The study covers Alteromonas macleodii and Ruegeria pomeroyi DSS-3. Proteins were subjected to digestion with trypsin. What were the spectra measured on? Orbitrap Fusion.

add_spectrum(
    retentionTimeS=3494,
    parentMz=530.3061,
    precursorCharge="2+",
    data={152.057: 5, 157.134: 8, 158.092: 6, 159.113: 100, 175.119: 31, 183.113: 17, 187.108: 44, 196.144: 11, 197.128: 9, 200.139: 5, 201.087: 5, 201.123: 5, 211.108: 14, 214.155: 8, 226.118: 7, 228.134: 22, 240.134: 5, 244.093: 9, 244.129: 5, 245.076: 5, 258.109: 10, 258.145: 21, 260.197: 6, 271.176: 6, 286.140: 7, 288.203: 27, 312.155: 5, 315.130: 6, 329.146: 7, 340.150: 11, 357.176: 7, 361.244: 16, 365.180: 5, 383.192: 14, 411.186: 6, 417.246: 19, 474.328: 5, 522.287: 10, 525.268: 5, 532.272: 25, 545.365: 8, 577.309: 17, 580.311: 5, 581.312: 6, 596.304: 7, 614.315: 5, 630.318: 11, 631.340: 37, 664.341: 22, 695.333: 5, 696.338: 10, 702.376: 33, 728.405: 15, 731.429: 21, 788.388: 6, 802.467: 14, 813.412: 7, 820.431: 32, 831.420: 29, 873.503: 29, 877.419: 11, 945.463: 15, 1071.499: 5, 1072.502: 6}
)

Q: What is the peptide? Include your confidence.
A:
1) SVAAGEAITIK: 99%

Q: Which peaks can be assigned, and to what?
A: a2 = 159.11, b2 = 187.11, b3-H2O = 240.13, internal AGE = 258.11, b3 = 258.15, y2 = 260.20, internal AAGE = 329.15, y3 = 361.24, y4 = 474.33, y5 = 545.37, y7 = 731.43, y8 = 802.47, y9 = 873.50
Looks chimeric with: LNEAVDELR/2 at m/z 529.78, with y1 = 175.12, b2 = 228.13, y2 = 288.20, b3 = 357.18, y3 = 417.25, y4 = 532.27, y5 = 631.34, y6 = 702.38, y7 = 831.42, y8 = 945.46